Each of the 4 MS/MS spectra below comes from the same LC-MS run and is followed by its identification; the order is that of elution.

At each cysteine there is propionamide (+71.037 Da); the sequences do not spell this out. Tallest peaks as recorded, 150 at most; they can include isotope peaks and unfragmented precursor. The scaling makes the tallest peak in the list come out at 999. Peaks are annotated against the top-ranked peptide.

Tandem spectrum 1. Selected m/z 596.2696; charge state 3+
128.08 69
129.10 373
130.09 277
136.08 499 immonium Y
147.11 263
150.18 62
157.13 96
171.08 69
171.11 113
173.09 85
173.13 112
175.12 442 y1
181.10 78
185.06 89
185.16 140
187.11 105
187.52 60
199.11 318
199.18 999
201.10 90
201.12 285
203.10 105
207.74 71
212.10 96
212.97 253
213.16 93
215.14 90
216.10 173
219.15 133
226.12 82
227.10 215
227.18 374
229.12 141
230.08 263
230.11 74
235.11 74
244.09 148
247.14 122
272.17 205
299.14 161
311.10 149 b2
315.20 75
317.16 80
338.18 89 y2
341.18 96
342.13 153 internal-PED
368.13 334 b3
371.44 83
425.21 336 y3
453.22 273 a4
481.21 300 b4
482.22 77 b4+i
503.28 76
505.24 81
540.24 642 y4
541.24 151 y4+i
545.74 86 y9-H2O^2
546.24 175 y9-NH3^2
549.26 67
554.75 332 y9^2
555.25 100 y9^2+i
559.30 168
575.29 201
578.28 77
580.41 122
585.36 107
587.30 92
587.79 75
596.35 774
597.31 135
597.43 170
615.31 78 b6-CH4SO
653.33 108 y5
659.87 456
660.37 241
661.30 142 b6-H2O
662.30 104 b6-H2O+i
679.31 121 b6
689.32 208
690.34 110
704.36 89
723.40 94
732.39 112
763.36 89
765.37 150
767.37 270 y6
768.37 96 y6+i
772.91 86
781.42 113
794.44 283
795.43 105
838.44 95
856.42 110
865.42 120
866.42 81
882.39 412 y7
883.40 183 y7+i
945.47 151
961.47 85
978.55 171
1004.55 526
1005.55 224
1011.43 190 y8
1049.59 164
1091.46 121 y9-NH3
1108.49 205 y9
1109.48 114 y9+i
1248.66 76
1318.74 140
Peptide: YM(+15.99)GLPTPEDNLDSYR
Estimated probability: 99%
Calculated monoisotopic mass: 1785.7880 Da
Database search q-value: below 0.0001
Organism: Bos taurus
Residues whose order the peaks leave open: Y1-M2, P5-T6

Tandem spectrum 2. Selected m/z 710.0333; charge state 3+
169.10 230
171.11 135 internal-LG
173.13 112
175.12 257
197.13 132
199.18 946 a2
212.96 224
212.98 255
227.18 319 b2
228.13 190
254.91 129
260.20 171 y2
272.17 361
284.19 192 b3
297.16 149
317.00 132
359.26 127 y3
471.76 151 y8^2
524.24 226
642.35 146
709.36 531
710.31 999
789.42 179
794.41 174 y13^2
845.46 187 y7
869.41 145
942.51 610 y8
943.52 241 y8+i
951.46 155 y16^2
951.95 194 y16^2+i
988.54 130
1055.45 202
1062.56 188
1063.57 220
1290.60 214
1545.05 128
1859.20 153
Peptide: LLGQEYTFSFPPHHDVIK
Estimated probability: 90%
Calculated monoisotopic mass: 2127.0789 Da
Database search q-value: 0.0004
Organism: Bos taurus
Residues whose order the peaks leave open: Q4-E5, Y6-F10, P12-D15, I17-K18

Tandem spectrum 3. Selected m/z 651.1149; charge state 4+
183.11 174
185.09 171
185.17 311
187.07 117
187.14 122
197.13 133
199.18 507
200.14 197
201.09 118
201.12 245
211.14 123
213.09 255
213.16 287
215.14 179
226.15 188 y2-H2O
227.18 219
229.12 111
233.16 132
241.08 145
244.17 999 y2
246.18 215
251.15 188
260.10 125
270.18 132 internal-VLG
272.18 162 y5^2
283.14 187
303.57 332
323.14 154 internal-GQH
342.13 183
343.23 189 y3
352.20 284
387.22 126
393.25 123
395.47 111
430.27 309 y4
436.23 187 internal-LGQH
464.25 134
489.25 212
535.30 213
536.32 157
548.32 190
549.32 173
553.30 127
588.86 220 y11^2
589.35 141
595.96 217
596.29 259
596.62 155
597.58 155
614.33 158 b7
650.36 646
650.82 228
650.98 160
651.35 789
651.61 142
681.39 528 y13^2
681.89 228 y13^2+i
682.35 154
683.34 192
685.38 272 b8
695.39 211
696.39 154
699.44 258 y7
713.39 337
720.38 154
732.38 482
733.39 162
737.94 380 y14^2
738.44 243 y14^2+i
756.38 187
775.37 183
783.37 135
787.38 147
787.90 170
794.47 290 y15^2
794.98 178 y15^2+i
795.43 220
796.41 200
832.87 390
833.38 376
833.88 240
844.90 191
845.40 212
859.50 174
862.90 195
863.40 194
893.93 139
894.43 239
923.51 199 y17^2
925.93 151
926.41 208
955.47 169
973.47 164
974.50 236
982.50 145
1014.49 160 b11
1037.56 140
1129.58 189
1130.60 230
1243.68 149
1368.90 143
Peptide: AVLGMAAAAEELLGQHLVQGVISVPK
Estimated probability: 90%
Calculated monoisotopic mass: 2600.4360 Da
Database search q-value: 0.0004
Organism: Bos taurus
Residues whose order the peaks leave open: A1-A7, G14-Q15, H16-Q19, G20-V21, P25-K26

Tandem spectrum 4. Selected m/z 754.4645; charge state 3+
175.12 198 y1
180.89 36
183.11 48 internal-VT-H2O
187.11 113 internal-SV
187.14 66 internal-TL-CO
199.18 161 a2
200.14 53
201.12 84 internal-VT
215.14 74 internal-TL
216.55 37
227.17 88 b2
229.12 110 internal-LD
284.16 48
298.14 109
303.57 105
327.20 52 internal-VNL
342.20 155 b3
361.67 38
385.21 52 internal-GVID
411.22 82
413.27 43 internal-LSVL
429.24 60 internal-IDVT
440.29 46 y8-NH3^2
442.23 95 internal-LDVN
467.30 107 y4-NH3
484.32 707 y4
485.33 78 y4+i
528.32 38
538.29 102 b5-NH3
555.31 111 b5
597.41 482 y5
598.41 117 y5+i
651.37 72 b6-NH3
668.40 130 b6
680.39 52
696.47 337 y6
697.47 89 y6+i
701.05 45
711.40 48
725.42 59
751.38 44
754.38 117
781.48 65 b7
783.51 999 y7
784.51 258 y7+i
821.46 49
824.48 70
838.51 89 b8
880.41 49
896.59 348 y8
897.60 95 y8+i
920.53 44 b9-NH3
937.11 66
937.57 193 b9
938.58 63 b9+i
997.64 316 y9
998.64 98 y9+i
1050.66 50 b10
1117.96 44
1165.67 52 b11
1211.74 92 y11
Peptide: ILDVNLLGVIDVTLSVLPLVR
Estimated probability: 99%
Calculated monoisotopic mass: 2260.3770 Da
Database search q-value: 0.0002
Organism: Bos taurus
Residues whose order the peaks leave open: V4-N5, P18-V20

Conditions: The sample was prepared from Bos taurus. The sample: strain: German Holstein; material: kidney cortex and medulla; medium: total mixed ration, 15% crude protein. The proteins underwent trypsin digestion. Data were collected on Q Exactive HF.